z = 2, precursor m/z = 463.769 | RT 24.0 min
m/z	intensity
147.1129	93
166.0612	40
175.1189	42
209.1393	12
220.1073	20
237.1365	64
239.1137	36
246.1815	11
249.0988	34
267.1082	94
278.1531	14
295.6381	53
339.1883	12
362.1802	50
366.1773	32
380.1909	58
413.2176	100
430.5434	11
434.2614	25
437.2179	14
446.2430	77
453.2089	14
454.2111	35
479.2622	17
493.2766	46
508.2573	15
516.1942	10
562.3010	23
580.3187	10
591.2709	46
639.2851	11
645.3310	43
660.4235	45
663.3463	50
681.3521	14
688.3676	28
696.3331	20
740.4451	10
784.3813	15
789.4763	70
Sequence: HELISTVK
Chance of being right: 0.99
Other contenders: n/a
Monoisotopic mass: 925.5233 Da
Intensity explained: 47%
Bonds covered: 7 of 7
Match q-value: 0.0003
Measured neutral mass: 925.523 Da
Fragment assignments:
267.1082  b2
147.1129  y1
789.4763  y7
380.1909  b3
663.3463  b6-H2O
362.1802  b3-H2O
493.2766  b4
660.4235  y6
239.1137  a2
249.0988  b2-H2O
434.2614  y4
562.3010  b5-H2O
681.3521  b6
246.1815  y2
580.3187  b5

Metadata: The sample was obtained from Arabidopsis thaliana. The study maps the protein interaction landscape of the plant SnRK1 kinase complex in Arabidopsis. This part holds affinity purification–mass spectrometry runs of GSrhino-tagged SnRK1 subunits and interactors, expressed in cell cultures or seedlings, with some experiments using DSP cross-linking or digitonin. The proteins had been digested by trypsin.